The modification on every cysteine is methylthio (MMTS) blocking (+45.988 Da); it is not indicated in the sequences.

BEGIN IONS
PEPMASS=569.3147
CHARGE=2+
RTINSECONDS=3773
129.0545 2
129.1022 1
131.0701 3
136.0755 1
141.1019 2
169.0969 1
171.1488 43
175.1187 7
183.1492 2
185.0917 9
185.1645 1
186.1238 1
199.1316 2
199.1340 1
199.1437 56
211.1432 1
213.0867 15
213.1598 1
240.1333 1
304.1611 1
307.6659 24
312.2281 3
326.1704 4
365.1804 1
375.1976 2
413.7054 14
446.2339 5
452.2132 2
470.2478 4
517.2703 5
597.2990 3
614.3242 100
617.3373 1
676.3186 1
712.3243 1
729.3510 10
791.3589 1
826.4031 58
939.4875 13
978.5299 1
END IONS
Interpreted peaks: internal PA-CO 141.10; internal PA 169.10; a2 171.15; y1 175.12; internal LP-CO 183.15; internal PD-CO 185.09; internal VL-CO 185.16; b2 199.14; internal LP 211.14; internal PD 213.09; internal VL 213.16; internal PAA 240.13; y2 304.16; y6^2+ 307.67; b3 312.23; internal LPD 326.17; y7^2+ 365.18; y3 375.20; y8^2+ 413.71; y4 446.23; internal PDPAA 452.21; y9^2+ 470.25; y5 517.27; y6-NH3 597.30; y6 614.32; y7-NH3 712.32; y7 729.35; y8 826.40; y9 939.49
Putative peptide: VVLPDPAAAER
Probability correct: 99%
Elemental formula: C50H84N14O16; Share of listed intensity explained: 96%; Backbone bonds with an ion: 9 of 10; Protein match: CRAL-TRIO domain-containing protein (AXG93_3053s1060, A0A176WS77); Residues: 605-615; Order taken from the database: none

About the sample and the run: Source species: Marchantia polymorpha. Proteolysis: trypsin. Instrument = Orbitrap Exploris 480; fragmentation = HCD.